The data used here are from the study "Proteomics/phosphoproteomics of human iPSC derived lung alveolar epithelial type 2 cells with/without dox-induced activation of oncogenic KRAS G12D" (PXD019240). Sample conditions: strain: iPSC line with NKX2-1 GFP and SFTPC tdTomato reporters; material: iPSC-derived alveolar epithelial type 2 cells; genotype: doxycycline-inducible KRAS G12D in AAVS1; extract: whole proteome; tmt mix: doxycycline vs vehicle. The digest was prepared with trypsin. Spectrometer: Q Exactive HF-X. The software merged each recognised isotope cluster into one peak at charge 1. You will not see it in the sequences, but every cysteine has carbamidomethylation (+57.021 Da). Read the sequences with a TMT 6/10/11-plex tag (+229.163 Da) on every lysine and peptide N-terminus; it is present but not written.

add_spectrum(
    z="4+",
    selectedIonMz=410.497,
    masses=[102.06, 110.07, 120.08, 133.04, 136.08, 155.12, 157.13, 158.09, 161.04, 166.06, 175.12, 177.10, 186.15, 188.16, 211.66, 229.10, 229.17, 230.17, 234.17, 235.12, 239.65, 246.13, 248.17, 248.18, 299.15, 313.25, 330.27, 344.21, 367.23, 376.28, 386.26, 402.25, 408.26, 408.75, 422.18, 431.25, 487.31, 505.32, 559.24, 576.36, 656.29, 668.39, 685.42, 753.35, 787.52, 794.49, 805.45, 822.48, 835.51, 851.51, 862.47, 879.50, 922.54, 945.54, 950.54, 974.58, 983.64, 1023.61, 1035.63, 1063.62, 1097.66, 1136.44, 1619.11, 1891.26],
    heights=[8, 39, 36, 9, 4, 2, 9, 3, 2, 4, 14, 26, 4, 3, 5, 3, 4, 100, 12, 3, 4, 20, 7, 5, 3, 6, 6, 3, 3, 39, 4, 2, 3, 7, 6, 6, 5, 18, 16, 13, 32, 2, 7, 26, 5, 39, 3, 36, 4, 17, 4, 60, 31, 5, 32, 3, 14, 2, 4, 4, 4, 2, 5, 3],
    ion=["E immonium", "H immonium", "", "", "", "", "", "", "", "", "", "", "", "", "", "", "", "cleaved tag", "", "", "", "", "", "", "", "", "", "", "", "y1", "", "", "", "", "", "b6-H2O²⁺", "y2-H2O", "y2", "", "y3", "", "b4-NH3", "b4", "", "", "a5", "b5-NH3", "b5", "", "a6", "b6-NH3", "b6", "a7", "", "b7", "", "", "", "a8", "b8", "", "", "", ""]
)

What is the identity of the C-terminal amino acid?
Residue: lysine (K).

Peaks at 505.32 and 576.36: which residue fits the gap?
Gap: 71.04 | Match: alanine (A) | Residue mass: 71.04

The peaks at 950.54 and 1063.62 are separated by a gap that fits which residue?
A gap of 113.08 fits leucine or isoleucine (L/I), residue mass 113.08.

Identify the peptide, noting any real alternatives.
RELGHGALAEK, firm

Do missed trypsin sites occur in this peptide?
Cleavage did not occur after R1; the total is 1.

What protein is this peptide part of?
Polyribonucleotide nucleotidyltransferase 1, mitochondrial (PNPT1, Q8TCS8), residues 446 to 456.